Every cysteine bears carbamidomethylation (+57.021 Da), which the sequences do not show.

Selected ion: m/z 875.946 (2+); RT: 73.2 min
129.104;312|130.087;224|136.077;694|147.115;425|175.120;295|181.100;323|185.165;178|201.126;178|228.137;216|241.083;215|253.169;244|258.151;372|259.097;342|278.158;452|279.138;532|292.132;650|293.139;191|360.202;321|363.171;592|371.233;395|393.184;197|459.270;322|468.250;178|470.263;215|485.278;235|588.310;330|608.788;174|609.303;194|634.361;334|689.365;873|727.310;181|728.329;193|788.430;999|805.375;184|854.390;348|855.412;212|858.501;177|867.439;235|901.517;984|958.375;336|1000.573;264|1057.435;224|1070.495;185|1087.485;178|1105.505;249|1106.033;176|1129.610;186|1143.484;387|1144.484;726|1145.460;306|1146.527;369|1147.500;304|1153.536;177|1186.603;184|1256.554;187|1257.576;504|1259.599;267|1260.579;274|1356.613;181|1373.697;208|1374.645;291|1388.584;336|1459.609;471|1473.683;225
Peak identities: 147.115 [y1], 278.158 [y2], 608.788 [b10(2+)], 1374.645 [b12], 1473.683 [b13], 129.104 [y1-H2O], 130.087 [y1-NH3], 360.202 [y3-NH3], 253.169 [b2-NH3], 1070.495 [b9-NH3], 1356.613 [b12-H2O]
First choice: IRPMDMETIEASVMK
Estimated confidence: low

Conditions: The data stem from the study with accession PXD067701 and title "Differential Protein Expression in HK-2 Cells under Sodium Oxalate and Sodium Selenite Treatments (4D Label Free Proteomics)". Organism of origin: Homo sapiens. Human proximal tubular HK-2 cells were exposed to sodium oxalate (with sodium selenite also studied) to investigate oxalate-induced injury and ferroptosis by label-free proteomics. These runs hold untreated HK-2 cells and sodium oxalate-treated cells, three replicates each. Sample conditions: strain: HK-2; material: cells. Enzymatic digestion was performed using trypsin. Instrument: Q Exactive (fragmentation by HCD).